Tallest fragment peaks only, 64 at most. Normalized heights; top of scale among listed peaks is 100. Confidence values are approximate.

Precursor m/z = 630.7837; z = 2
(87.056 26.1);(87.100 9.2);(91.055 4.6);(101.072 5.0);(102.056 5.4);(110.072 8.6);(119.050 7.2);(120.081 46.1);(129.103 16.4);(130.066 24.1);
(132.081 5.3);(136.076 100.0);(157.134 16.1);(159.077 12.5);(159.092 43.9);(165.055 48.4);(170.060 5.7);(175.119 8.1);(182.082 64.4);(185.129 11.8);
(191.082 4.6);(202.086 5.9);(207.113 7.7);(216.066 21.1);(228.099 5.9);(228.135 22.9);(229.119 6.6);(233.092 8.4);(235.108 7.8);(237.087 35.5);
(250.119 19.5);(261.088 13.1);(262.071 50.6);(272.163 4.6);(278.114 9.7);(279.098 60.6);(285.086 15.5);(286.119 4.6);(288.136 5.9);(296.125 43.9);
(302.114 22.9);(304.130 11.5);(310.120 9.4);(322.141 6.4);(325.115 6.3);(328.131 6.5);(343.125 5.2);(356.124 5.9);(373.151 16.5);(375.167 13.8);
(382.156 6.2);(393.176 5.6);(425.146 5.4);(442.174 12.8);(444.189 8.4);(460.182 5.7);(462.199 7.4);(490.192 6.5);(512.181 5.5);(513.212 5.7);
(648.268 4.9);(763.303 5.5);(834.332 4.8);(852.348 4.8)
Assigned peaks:
* 182.082 = y1 +Y
* 296.125 = y2 +N
* 302.114 = b2 +WD
* 373.151 = b3 +A
* 460.182 = b4 +S
* 852.348 = b8
* 278.114 = y2-H2O
* 279.098 = y2-NH3
* 442.174 = b4-H2O
* 763.303 = b7-H2O
* 157.134 = internal AI-CO
* 159.077 = internal AS
* 185.129 = internal AI
* 207.113 = internal SF-CO
* 228.135 = internal IN
* 235.108 = internal SF
* 272.163 = internal SAI
* 304.130 = internal SSF-H2O
* 322.141 = internal SSF
* 393.176 = internal ASSF
* 87.056 = N immonium
* 120.081 = F immonium
* 136.076 = Y immonium
* 159.092 = W immonium
Plausible peptides:
1. WDASSFSAINY 0.99
Modified residues: none
Formula: C58H77N13O19
Theoretical neutral mass: 1259.5459 Da
Precursor mass error: +5.5 ppm
Share of listed intensity explained: 56%
Cleavages seen: 6 of 10
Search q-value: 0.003
Observed mass: 1259.553 Da
Specificity: one end was not made by the enzyme
Order not fixed by the main ion series: W1-D2, S5-A8

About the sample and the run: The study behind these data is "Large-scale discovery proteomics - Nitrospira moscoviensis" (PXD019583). Species of origin: Nitrospira moscoviensis. Recorded for this sample: strain: M-1; genome: NZ_CP011801.1; material: cells; medium: NOB mineral salts medium with nitrite; setting: membrane bioreactor, steady state; extract: membrane protein fraction (DDM solubilised). Proteolytic enzyme: trypsin. The mass spectrometer used for acquisition was Q Exactive.